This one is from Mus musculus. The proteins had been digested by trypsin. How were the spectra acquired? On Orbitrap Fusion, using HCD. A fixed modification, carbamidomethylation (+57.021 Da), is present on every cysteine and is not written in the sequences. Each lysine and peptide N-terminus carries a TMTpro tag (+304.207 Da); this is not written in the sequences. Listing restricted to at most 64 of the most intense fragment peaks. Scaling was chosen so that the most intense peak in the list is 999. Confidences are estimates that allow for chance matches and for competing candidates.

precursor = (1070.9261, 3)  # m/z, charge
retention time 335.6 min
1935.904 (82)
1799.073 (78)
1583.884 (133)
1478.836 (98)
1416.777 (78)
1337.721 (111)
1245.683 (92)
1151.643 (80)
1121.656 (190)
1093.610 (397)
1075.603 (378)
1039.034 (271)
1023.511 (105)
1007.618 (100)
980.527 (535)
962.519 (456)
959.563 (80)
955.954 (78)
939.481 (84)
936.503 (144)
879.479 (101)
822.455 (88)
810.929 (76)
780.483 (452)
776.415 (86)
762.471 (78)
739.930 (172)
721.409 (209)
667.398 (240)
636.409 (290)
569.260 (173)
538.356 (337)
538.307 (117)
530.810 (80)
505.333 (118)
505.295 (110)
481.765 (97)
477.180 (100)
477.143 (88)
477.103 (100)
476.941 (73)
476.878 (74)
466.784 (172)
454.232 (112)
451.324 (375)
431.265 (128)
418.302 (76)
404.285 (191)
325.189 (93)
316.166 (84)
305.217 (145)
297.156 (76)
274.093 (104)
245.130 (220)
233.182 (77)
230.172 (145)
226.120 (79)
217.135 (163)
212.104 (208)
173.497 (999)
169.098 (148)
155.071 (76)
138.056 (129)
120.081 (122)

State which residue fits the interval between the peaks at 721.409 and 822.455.
The difference is 101.046, which corresponds to threonine (T), residue mass 101.048.

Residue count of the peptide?
Residue count: 24.

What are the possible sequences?
  VTTDTGTIPFAPNLEDINNILESK, very likely, 90%

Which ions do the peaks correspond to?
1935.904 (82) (none)
1799.073 (78) (none)
1583.884 (133) (none)
1478.836 (98) (none)
1416.777 (78) (none)
1337.721 (111) (none)
1245.683 (92) (y20²⁺)
1151.643 (80) (none)
1121.656 (190) (y7)
1093.610 (397) (b8)
1075.603 (378) (b8-H2O)
1039.034 (271) (none)
1023.511 (105) (none)
1007.618 (100) (y6)
980.527 (535) (b7)
962.519 (456) (b7-H2O)
959.563 (80) (none)
955.954 (78) (none)
939.481 (84) (none)
936.503 (144) (y23³⁺)
879.479 (101) (b6)
822.455 (88) (b5)
810.929 (76) (none)
780.483 (452) (y4)
776.415 (86) (none)
762.471 (78) (y4-H2O)
739.930 (172) (none)
721.409 (209) (b4)
667.398 (240) (y3)
636.409 (290) (none)
569.260 (173) (int PNLED)
538.356 (337) (y2)
538.307 (117) (none)
530.810 (80) (none)
505.333 (118) (b2)
505.295 (110) (none)
481.765 (97) (none)
477.180 (100) (none)
477.143 (88) (none)
477.103 (100) (none)
476.941 (73) (none)
476.878 (74) (none)
466.784 (172) (none)
454.232 (112) (int PNLE)
451.324 (375) (y1)
431.265 (128) (none)
418.302 (76) (none)
404.285 (191) (b1)
325.189 (93) (int PNL)
316.166 (84) (int PFA)
305.217 (145) (intact tag)
297.156 (76) (none)
274.093 (104) (none)
245.130 (220) (int PF)
233.182 (77) (none)
230.172 (145) (none)
226.120 (79) (none)
217.135 (163) (int PF-CO)
212.104 (208) (int PN)
173.497 (999) (none)
169.098 (148) (int AP)
155.071 (76) (none)
138.056 (129) (none)
120.081 (122) (immonium F)